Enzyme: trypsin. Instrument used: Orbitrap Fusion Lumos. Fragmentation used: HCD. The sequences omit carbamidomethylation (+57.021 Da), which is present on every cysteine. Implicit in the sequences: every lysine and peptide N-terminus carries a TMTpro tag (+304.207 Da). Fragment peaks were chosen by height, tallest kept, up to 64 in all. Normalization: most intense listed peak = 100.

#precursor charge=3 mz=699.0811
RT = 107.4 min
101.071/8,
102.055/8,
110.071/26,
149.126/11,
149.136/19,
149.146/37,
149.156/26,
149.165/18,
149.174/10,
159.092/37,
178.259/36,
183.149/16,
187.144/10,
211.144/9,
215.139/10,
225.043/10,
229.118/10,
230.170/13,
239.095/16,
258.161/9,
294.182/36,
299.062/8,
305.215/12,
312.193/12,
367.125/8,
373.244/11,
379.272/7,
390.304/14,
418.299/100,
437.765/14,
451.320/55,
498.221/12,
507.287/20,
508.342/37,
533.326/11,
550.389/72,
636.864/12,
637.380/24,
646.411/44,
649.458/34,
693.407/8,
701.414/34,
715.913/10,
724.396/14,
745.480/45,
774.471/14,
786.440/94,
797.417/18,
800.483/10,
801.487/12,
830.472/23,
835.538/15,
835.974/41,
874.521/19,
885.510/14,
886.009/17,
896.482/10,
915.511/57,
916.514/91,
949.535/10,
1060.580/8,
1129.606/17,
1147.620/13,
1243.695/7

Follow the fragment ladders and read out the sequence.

Taking the precursor at m/z 699.0811 with its charge of 3+, we get a neutral mass of 2094.221 Da.

y ions in order from the C-terminus, measured from water plus a proton (19.018):
y1 451.320: +432.302 = K(+304.21)
y2 550.389: +99.069 = V
y3 649.458: +99.069 = V
y4 835.538: +186.080 = W
Final y -> MH+: 1259.69 = a gap, not read here

b ladder as read from the N-terminus, with a proton (1.007) as the base:
b2 533.326: +532.319 = a gap that could be D + L/I, or E + V, or M + P, after taking off the terminal +304.21
b3 646.411: +113.085 = L/I
b4 745.480: +99.069 = V
b5 874.521: +129.041 = E
b7 1060.580: +186.059 = a gap that could be A + D, or E + G
b8 1147.620: +87.040 = S

Given the precursor mass, the b ion at 1147.620 and the y ion at 835.538 break bonds that are 113.08 apart: L/I

Partial sequence: [gap 532.319]LVE[gap 186.059]SLWVVK. Any L could be I.

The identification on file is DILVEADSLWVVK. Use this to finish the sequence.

532.319 = (tmtpro)-DI (calculated 532.318)
186.059 = AD (calculated 186.064)
Peptide mass: 2094.222 Da (calculated).

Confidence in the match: 98%
Interpreted peaks: [(451.320, "y1"), (550.389, "y2"), (649.458, "y3"), (835.538, "y4"), (533.326, "b2"), (646.411, "b3"), (745.480, "b4"), (874.521, "b5"), (1060.580, "b7"), (1147.620, "b8"), (1129.606, "b8-H2O"), (693.407, "parent-NH3+++"), (102.055, "Imm-E"), (159.092, "Imm-W"), (305.215, "whole tag")]